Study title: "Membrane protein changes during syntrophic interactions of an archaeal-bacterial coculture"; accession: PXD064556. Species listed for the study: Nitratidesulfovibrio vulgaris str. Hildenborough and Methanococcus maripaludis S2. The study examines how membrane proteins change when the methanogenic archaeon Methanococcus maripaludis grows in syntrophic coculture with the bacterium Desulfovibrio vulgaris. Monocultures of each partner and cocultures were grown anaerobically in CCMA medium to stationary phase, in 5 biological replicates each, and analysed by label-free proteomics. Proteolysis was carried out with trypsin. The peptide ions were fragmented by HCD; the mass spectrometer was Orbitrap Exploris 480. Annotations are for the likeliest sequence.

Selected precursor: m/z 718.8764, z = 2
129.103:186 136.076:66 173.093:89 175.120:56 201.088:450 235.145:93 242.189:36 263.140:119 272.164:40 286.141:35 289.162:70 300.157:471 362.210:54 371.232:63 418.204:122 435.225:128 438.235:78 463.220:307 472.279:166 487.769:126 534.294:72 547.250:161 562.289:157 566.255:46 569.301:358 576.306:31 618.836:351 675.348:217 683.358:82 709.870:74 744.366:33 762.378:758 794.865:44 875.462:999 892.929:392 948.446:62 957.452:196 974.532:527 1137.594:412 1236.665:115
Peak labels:
175.120: y1 +R
289.162: y3 +GG
418.204: y4 +E
547.250: y5 +E
675.348: y6 +K
762.378: y7 +S
875.462: y8 +L
438.235: y8++
974.532: y9 +V
487.769: y9++
1137.594: y10 +Y
569.301: y10++
1236.665: y11 +V
618.836: y11++
683.358: y12++ +E
201.088: b2 +AE
300.157: b3 +V
463.220: b4 +Y
562.289: b5 +V
744.366: y7-H2O
173.093: a2
272.164: a3
435.225: a4
534.294: a5
709.870: prec-H2O++
235.145: internal VY-CO
263.140: internal VY
362.210: internal VYV
136.076: Imm-Y
Assignment: AEVYVLSKEEGGR
Chance of being right: 0.99
Modifications: none | Chemical formula: C62H101N17O22 | Precursor mass error: +5.2 ppm | Matched intensity: 84% | Bonds covered: 11 of 12 | Protein match: Elongation factor Tu (tuf, Q727D5) | Protein positions: 310-322 | Organism: Nitratidesulfovibrio vulgaris